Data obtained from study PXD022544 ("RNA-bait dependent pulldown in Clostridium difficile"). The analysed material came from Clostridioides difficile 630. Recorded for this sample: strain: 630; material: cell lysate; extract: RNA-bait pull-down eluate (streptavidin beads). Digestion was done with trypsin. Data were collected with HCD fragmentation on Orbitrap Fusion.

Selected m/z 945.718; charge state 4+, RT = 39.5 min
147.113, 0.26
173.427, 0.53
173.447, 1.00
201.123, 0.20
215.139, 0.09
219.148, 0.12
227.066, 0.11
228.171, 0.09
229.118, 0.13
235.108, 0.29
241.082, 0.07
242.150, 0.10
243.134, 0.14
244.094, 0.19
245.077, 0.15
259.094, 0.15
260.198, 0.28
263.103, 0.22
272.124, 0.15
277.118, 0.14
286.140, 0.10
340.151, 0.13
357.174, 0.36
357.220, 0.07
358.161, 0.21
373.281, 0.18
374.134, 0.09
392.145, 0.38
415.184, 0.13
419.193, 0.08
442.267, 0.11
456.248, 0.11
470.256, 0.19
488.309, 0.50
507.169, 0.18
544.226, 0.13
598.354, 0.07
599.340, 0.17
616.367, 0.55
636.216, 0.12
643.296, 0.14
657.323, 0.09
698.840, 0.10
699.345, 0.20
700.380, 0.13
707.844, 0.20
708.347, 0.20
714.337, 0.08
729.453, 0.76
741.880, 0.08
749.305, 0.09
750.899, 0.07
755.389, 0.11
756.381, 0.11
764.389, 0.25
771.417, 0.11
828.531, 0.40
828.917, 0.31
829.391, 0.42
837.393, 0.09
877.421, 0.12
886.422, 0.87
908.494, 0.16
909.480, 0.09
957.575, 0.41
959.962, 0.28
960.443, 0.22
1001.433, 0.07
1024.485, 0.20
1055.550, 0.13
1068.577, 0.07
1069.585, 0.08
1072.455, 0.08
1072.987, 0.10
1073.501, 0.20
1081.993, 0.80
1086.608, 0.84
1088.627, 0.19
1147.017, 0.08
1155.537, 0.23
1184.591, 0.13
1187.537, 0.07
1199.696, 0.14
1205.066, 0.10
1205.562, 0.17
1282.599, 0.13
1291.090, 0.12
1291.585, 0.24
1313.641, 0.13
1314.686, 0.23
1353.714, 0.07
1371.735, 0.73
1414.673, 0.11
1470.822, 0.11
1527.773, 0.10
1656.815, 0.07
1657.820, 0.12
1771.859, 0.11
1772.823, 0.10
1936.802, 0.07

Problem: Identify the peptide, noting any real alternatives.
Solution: VKEETLAHFEETLEDFEDFVGDIEEVLQDIIK (0.99)

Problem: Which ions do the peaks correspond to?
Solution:
147.113 → y1+
260.198 → y2+
373.281 → y3+
488.309 → y4+
616.367 → y5+
729.453 → y6+
828.531 → y7+
957.575 → y8+
1086.608 → y9+
1199.696 → y10+
1371.735 → y12+
1470.822 → y13+
228.171 → b2+
357.220 → b3+
700.380 → b6+
771.417 → b7+
908.494 → b8+
1055.550 → b9+
1184.591 → b10+
1313.641 → b11+
657.323 → b11++
1414.673 → b12+
707.844 → b12++
1527.773 → b13+
764.389 → b13++
1656.815 → b14+
828.917 → b14++
1771.859 → b15+
886.422 → b15++
959.962 → b16++
1024.485 → b17++
1081.993 → b18++
1155.537 → b19++
1205.066 → b20++
1291.090 → b22++
598.354 → y5-H2O+
599.340 → y5-NH3+
1068.577 → y9-H2O+
1069.585 → y9-NH3+
1353.714 → y12-H2O+
698.840 → b12-H2O++
699.345 → b12-NH3++
755.389 → b13-H2O++
877.421 → b15-H2O++
1072.987 → b18-H2O++
1147.017 → b19-NH3++
201.123 → DI-CO internal
215.139 → TL internal
227.066 → ED-H2O internal
229.118 → DI internal
235.108 → DF-CO internal
241.082 → EE-H2O internal
242.150 → LQ internal
243.134 → LE internal
244.094 → QD internal
245.077 → ED internal
259.094 → EE internal
263.103 → DF internal
272.124 → VGD internal
277.118 → FE internal
286.140 → GDI internal
340.151 → LED-H2O internal
358.161 → LED internal
374.134 → EDF-H2O internal
392.145 → EDF internal
415.184 → GDIE internal
419.193 → DFVG internal
456.248 → VLQD internal
708.347 → b12++ isotope
1205.562 → b20++ isotope
1291.585 → b22++ isotope
1657.820 → b14+ isotope

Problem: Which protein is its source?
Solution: Polyribonucleotide nucleotidyltransferase (pnp, Q18BI4), residues 273 to 304.

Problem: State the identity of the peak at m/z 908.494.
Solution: The annotation at m/z 908.494 is b8+, which stands for the first 8 residues (VKEETLAH), charge 1+.